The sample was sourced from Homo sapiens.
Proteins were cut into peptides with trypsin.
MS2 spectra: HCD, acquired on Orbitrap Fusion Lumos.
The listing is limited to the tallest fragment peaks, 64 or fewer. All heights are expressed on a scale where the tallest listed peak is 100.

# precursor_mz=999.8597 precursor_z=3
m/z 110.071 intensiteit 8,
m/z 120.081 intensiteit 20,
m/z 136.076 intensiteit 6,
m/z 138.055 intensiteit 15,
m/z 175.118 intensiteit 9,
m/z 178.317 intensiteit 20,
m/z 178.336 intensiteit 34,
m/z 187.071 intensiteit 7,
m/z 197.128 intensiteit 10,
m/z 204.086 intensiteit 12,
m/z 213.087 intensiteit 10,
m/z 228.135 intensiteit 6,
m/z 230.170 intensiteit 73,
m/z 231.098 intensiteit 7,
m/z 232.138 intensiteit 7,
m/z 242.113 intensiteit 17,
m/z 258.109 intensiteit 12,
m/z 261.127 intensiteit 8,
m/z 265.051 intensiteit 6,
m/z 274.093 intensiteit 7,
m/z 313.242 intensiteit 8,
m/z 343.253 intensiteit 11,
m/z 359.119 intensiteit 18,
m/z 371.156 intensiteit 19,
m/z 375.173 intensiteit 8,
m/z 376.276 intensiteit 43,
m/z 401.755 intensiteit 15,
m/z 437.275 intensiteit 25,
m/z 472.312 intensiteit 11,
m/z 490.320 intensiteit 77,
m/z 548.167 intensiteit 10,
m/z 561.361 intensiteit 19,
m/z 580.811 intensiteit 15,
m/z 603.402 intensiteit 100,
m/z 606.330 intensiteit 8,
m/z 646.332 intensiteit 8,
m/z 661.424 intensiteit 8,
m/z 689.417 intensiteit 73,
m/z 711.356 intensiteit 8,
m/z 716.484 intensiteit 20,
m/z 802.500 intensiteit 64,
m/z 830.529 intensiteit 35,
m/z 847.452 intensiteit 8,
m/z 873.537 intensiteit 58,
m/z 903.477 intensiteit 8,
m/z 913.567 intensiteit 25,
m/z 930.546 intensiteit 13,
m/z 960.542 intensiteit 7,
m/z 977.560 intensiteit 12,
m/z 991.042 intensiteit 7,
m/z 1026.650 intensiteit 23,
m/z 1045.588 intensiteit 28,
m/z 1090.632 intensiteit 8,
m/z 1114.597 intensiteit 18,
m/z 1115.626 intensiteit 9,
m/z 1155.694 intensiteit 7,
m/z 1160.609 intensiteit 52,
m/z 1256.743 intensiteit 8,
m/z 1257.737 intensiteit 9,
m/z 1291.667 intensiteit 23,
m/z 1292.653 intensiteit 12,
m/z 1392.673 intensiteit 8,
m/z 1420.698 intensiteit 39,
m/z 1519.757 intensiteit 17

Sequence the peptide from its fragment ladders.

The precursor sits at m/z 999.8597 with charge 3+, so the neutral mass is 2996.557 Da.

y series, read from the C-terminus, beginning at water plus a proton (19.018):
y1 376.276: +357.258 = K(+229.16)
y3 603.402: +227.126 = a gap (could be A + R, or L/I + N, or Q + V, in either order)
y4 716.484: +113.082 = L/I
y5 830.529: +114.045 = N
y6 977.560: +147.031 = M(+15.99)
y7 1090.632: +113.072 = L/I
From the final y ion to the full peptide (MH+): 1906.93 = an unread stretch

In the b series, reading runs from the N-terminus and begins at a proton (1.007):
b1 343.253: +342.246 = L/I with the terminal +229.16
b2 490.320: +147.067 = F
b3 561.361: +71.041 = A
b4 689.417: +128.056 = Q
b5 802.500: +113.083 = L/I
b6 873.537: +71.037 = A
b7 930.546: +57.009 = G
b8 1045.588: +115.042 = D
b9 1160.609: +115.021 = D
b10 1291.667: +131.058 = M
b11 1420.698: +129.031 = E
b12 1519.757: +99.059 = V

From b 1519.757, y 1090.632 and the neutral mass: 388.18 = an unread stretch

That gives (+229.16)-LFAQLAGDDMEV[gap 388.18]LM(+15.99)NL[gap 227.126]K(+229.16); these steps do not settle the rest. Leu and Ile weigh the same, so both are written L.

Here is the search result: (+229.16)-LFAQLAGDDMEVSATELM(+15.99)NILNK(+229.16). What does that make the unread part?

The gap of 388.18 is SATE, calculated 388.159.
The gap of 227.126 is LN, calculated 227.127.
Peptide mass: 2996.560 Da (calculated).

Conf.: 99%
Marked peaks:
F immonium 120.081
int(TE-H2O) 213.087
int(NI) 228.135
intact tag 230.170
int(TE) 231.098
int(LM(+15.99)) 261.127
b(1) 343.253
int(AGDD) 359.119
y(1) 376.276
b(2)-H2O 472.312
b(2) 490.320
b(3) 561.361
y(3) 603.402
a(4) 661.424
b(4) 689.417
y(4) 716.484
b(5) 802.500
y(5) 830.529
b(6) 873.537
y(6)-CH4SO 913.567
b(7) 930.546
y(6)-NH3 960.542
y(6) 977.560
y(7)-CH4SO 1026.650
b(8) 1045.588
y(7) 1090.632
y(8)-CH4SO 1155.694
b(9) 1160.609
y(9)-CH4SO 1256.743
y(9)-CH4SO 13C 1257.737
b(10) 1291.667
b(11) 1420.698
b(12) 1519.757